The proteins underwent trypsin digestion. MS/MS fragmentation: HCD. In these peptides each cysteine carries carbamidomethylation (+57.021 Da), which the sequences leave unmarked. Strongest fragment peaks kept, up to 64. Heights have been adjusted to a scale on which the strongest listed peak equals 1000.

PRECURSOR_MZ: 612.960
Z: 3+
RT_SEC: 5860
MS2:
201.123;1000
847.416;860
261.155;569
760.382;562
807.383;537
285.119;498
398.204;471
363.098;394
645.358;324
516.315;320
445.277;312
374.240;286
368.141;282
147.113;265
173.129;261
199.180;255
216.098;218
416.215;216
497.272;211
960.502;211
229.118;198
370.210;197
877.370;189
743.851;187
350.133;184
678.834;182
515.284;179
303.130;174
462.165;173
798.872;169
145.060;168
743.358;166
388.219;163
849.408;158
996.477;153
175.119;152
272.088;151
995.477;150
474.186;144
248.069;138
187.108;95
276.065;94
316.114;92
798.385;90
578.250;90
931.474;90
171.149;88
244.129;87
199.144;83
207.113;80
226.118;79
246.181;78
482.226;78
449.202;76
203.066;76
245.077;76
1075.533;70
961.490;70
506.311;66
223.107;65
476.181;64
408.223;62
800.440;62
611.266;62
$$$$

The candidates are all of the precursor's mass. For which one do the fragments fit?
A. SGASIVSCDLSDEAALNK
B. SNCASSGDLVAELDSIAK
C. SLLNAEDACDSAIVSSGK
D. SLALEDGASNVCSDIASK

Chosen: A (SGASIVSCDLSDEAALNK). Tally of matched b and y ions: 16 for A, 2 for B, 3 for C and 2 for D.

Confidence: 99%
Interpreted peaks:
y1: 147.113
y2: 261.155
y3: 374.240
y4: 445.277
y5: 516.315
y6: 645.358
y7: 760.382
y8: 847.416
y9: 960.502
y10: 1075.533
b2: 145.060
b3: 216.098
b4: 303.130
b5: 416.215
b6: 515.284
b9: 877.370
y2-NH3: 244.129
y7-NH3: 743.358
b4-H2O: 285.119
b5-H2O: 398.204
b6-H2O: 497.272
a5: 388.219
int SI-CO: 173.129
int VS: 187.108
int SI: 201.123
int SD: 203.066
int DL: 229.118
int DE: 245.077
int SC: 248.069
int CD: 276.065
int DEA: 316.114
int SCD: 363.098
int AALN: 370.210
int VSCD: 462.165
int SCDL: 476.181